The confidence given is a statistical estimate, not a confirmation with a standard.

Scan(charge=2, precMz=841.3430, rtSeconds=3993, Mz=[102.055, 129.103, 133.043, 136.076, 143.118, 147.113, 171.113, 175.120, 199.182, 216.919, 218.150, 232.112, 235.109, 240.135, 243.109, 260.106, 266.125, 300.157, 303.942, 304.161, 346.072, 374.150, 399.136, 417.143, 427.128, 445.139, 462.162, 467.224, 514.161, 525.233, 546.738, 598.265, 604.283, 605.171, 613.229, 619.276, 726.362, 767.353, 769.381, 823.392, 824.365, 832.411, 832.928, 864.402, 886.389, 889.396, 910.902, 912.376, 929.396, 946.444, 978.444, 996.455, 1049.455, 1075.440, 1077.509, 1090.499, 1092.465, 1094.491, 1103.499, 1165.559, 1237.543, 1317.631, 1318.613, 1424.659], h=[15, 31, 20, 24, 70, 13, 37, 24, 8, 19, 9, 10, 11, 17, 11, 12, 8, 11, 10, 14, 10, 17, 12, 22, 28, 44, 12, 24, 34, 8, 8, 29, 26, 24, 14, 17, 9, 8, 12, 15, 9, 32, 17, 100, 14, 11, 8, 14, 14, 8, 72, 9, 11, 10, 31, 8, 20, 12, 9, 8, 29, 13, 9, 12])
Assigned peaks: imm. E 102.055; imm. C(cam) 133.043; imm. Y 136.076; y_1 175.120; y_2 304.161; b_3 346.072; internal-C(cam)VN 374.150; a_4 417.143; b_4-H2O 427.128; b_4 445.139; y_3 467.224; y_4 604.283; b_5 605.171; y_9++ 619.276; y_5 767.353; y_6 864.402; y_7 978.444; y_8 1077.509; y_9 1237.543; y_10-H2O 1318.613
ID: C(pyrocam)DSVC(cam)VNPYHYER - medium
Observed mass: 1680.671 Da

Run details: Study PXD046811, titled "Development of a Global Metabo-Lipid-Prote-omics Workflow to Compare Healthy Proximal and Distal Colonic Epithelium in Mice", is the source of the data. Species of origin: Mus musculus. Sample details: genotype: wild type; health: healthy. Proteins were proteolysed with trypsin. The spectra come from Q Exactive HF-X, and fragmentation was by HCD.